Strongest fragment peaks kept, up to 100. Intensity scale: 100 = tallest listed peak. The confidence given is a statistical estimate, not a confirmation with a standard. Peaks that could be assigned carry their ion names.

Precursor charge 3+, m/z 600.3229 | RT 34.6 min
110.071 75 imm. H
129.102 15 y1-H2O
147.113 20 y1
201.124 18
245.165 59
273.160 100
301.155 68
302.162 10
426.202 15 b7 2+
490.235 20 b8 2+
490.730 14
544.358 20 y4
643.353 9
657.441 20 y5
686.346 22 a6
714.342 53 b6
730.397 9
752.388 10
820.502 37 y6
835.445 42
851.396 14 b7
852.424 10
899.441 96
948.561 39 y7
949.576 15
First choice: (+42.01)-RDAESIHQYLLQRK 0.90
Mods: acetylation on the N-terminus | Chemical formula: C78H127N25O24 | Error: -0.9 ppm | Matched intensity: 43% | Taxon: Homo sapiens | Measured neutral mass: 1797.947 Da | Order taken from the database: R1-I6, L11-R13

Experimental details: The analysed material came from Homo sapiens. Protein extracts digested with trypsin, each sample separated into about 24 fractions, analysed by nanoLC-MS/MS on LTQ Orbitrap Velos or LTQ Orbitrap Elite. The protease here was trypsin. The technique used to fragment the peptides was HCD.